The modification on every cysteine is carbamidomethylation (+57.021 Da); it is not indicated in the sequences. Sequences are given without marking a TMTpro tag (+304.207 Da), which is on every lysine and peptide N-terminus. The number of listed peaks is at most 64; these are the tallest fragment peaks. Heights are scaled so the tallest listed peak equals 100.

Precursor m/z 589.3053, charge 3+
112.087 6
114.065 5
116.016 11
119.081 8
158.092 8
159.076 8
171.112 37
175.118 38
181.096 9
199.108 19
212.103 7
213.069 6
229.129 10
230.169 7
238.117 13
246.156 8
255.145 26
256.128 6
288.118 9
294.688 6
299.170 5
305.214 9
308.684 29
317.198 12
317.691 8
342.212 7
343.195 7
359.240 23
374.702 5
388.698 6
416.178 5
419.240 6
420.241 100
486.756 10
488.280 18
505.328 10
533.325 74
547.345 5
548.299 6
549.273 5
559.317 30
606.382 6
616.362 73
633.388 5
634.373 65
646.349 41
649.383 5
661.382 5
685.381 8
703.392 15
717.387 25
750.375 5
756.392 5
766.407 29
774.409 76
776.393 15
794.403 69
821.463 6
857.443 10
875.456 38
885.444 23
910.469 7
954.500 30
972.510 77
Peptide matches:
* DLTCPTGASAELAR, secure, 99%
Modifications: only the fixed ones; Calculated mass: 1764.9001 Da; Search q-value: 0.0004; Protein match: Carnosine synthase 1 (CARNS1, A5YM72); Protein positions: 72-85; Neutral mass: 1764.894 Da; Order not shown by the fragments: none
Peaks accounted for:
420.24: b1
972.51: y10
774.41: y8
533.33: b2
616.36: b3-H2O
794.40: b4
634.37: b3
646.35: y6
175.12: y1
875.46: y9
171.11: int PT-CO
559.32: y5
954.50: y10-H2O
766.41: a4
717.39: y7
359.24: y3
199.11: int PT
488.28: y4
776.39: b4-H2O
238.12: int PTG-H2O
857.44: y9-H2O
229.13: y2-NH3
505.33: a2
486.76: y10^2
288.12: int SAE
305.21: cleaved tag
181.10: int PT-H2O
159.08: int TG
246.16: y2
158.09: y1-NH3
342.21: y3-NH3
606.38: a3
256.13: int PTG
112.09: R-NH3 immonium
756.39: y8-H2O

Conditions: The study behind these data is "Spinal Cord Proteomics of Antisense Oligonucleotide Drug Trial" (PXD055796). The sample was obtained from Homo sapiens. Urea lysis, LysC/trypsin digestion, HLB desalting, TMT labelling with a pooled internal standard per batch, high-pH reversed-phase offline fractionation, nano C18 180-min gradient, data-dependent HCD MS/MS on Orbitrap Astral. Experimental condition: run type: fraction series; material: spinal cord tissue; extract: high-pH reversed-phase peptide fraction; fraction: 57. Protein digestion was performed with trypsin. Fragment spectra were generated by HCD and measured on Orbitrap Astral.